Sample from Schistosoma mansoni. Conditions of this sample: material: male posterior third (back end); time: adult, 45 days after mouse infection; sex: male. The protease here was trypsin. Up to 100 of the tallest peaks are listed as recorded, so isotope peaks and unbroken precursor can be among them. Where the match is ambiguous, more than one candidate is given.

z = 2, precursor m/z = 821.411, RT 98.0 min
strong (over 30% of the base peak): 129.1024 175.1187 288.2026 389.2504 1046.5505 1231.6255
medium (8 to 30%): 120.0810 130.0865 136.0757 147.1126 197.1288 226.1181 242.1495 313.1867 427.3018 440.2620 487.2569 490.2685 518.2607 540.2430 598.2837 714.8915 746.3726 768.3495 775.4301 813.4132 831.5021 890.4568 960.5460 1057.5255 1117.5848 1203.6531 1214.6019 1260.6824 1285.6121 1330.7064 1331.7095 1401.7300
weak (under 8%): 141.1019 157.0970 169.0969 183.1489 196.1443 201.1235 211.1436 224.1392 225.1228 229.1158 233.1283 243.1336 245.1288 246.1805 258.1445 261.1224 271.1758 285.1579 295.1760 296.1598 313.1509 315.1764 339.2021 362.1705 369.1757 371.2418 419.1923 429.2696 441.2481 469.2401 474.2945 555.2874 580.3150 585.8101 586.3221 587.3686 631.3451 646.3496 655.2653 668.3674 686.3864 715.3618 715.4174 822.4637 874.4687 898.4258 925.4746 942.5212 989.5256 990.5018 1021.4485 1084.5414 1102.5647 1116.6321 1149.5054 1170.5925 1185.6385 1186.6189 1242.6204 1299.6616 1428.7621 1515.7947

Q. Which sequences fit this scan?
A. LDKPYTGVIDC[Trioxidation]TLR
Est. probability: 90%
Other possibilities: none

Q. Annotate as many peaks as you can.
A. 288.2026 -> y2, 389.2504 -> y3, 175.1187 -> y1, 136.0757 -> imm. Y, 540.2430 -> y4, 518.2607 -> int(PYTGV), 768.3495 -> y6, 1285.6121 -> y11, 490.2685 -> int(KPYT), 874.4687 -> b8, 201.1235 -> a2, 258.1445 -> int(TGV), 362.1705 -> int(PYT), 419.1923 -> int(PYTG), 631.3451 -> int(PYTGVI), 655.2653 -> y5, 339.2021 -> b3-H2O, 1102.5647 -> b10, 271.1758 -> y2-NH3, 229.1158 -> b2, 371.2418 -> y3-H2O

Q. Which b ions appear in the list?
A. b2, b8 and b10.